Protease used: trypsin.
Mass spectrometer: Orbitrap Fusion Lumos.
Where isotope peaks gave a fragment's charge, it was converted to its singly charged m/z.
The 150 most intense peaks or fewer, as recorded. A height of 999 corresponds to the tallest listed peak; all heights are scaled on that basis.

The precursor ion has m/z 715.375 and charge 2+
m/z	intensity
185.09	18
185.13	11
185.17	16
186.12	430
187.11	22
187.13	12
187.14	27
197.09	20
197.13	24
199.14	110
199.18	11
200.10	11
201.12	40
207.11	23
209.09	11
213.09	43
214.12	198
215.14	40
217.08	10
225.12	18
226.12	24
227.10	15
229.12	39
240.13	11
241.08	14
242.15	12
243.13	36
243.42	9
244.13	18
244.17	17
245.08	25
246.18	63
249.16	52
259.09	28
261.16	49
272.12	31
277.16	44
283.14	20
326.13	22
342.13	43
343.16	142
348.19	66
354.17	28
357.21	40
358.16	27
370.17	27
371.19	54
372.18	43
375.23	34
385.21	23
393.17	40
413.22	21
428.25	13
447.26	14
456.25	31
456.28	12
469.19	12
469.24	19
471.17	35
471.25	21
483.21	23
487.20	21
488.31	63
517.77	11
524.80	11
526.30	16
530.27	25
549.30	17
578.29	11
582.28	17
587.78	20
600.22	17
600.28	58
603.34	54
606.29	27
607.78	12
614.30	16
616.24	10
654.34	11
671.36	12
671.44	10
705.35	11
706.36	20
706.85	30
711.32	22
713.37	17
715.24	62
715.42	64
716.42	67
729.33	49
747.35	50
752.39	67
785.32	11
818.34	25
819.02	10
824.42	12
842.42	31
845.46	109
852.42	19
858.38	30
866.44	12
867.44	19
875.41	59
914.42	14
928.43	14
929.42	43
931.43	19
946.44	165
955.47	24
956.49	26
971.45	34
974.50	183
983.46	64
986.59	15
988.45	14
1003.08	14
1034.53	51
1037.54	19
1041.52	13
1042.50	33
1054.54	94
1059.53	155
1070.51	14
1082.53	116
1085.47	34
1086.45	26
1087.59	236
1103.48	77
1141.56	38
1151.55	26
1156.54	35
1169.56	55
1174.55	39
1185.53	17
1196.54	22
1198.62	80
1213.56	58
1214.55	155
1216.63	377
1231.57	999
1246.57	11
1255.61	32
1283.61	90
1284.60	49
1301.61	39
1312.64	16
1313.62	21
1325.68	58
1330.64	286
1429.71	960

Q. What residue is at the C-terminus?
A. K, lysine.

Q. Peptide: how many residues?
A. The peptide has 12 residues.

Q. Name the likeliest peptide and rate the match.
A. NVELEELDLEVK - 99%

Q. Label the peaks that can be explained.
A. 186.12 [a2] | 187.13 [a2 13C] | 197.09 [b2-NH3] | 214.12 [b2] | 246.18 [y2] | 326.13 [b3-NH3] | 343.16 [b3] | 357.21 [y3-H2O] | 358.16 [internal-ELD] | 375.23 [y3] | 428.25 [a4] | 456.25 [b4] | 471.25 [internal-VELE] | 487.20 [internal-EELD] | 488.31 [y4] | 603.34 [y5] | 845.46 [y7] | 956.49 [y8-H2O] | 974.50 [y8] | 1087.59 [y9] | 1198.62 [y10-H2O] | 1216.63 [y10]